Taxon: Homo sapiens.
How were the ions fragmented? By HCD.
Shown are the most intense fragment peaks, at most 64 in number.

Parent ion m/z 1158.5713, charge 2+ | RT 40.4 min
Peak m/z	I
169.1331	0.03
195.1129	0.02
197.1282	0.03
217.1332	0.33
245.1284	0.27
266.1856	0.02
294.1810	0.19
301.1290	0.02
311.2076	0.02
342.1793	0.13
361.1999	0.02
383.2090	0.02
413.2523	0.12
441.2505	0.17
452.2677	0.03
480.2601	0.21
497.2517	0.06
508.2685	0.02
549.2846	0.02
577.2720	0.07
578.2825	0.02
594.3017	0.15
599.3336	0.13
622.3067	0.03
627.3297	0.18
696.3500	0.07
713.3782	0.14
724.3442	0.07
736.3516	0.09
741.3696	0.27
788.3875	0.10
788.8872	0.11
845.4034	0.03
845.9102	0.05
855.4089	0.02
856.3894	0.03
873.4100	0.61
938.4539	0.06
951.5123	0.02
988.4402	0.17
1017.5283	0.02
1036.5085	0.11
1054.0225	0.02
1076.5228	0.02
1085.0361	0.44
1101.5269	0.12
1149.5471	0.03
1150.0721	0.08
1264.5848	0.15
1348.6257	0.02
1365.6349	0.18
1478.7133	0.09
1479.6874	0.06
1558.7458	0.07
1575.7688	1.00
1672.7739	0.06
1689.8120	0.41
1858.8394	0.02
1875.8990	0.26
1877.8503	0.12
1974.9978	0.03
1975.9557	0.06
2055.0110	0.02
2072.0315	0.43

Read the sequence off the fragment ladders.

Precursor: m/z 1158.5713; charge: 2+; neutral mass: 2315.128 Da.

y ladder from the C-terminus, baseline water + proton = 19.018:
y2 361.1999: +342.1821 = a gap consistent with R + W
y3 508.2685: +147.0686 = F
y4 622.3067: +114.0382 = N
y5 736.3516: +114.0449 = N
y6 873.4100: +137.0584 = H
y7 988.4402: +115.0302 = D
y8 1101.5269: +113.0867 = L/I
y9 1264.5848: +163.0579 = Y
y10 1365.6349: +101.0501 = T
y11 1478.7133: +113.0784 = L/I
y12 1575.7688: +97.0555 = P
y13 1689.8120: +114.0432 = N
y14 1875.8990: +186.0870 = W
y16 2072.0315: +196.1325 = a gap consistent with P + V
Gap between the last y ion and the whole peptide (MH+): 244.10 = a gap consistent with F + P, or M(+15.99) + P

b ladder, read from the N-terminal end, beginning with a proton (1.007):
b2 245.1284: +244.1211 = a gap consistent with F + P, or L/I + M
b3 342.1793: +97.0509 = P
b4 441.2505: +99.0712 = V
b5 627.3297: +186.0792 = W
b6 741.3696: +114.0399 = N
b8 951.5123: +210.1427 = a gap consistent with L/I + P

Reading, N- to C-terminus: {244.1211}PVWNPLTYLDHNNF{342.1821} (unresolved stretches are given as masses). Any L could be I.

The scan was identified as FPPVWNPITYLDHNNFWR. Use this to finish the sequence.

244.1211: FP, 244.121 by calculation
342.1821: WR, 342.180 by calculation
Whole peptide: calculated 2315.128 Da, measured 2315.128.

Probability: 99%
Assignments: internal PV-CO (169.13) | internal PP (195.11) | internal PV (197.13) | a2 (217.13) | b2 (245.13) | internal PPV (294.18) | internal WN (301.13) | b3 (342.18) | y2 (361.20) | internal PVW (383.21) | a4 (413.25) | b4 (441.25) | internal PPVW (480.26) | internal PVWN (497.25) | y3 (508.27) | internal PPVWN (594.30) | a5 (599.33) | y4 (622.31) | b5 (627.33) | a6 (713.38) | b6-NH3 (724.34) | y5 (736.35) | b6 (741.37) | y12(2+) (788.39) | y12(2+) 13C (788.89) | y13(2+) (845.40) | y6-NH3 (856.39) | y6 (873.41) | y14(2+) (938.45) | b8 (951.51) | y7 (988.44) | y16(2+) (1036.51) | y17-NH3(2+) (1076.52) | y17(2+) (1085.04) | y8 (1101.53) | p-H2O(2+) (1149.55) | p-NH3(2+) (1150.07) | y9 (1264.58) | y10-NH3 (1348.63) | y10 (1365.63) | y11 (1478.71) | y12-NH3 (1558.75) | y12 (1575.77) | y13-NH3 (1672.77) | y13 (1689.81) | y14-NH3 (1858.84) | y14 (1875.90) | y16-NH3 (2055.01) | y16 (2072.03)